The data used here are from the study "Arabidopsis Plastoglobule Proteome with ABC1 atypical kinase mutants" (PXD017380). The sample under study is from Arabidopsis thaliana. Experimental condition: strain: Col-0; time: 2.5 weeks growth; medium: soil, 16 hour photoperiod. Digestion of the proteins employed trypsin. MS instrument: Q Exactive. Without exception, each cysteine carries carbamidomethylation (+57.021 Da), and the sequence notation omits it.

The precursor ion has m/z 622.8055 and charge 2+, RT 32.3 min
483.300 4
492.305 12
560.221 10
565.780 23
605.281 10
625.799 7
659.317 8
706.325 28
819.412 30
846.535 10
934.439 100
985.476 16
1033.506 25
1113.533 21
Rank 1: GGPVDLTDDLDK
Assignment confidence: 0.99
Molecular formula: C52H85N13O22
Calculated mass: 1243.5932 Da
Bonds covered: 6 of 11
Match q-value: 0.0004
Precursor neutral mass: 1243.596 Da
Specificity: one end was not made by the enzyme
Order not shown by the fragments: D8-K12
Assigned peaks:
ion	m/z
y10++	565.780
y5	605.281
y6	706.325
y7	819.412
y8	934.439
y9	1033.506
y10-NH3	1113.533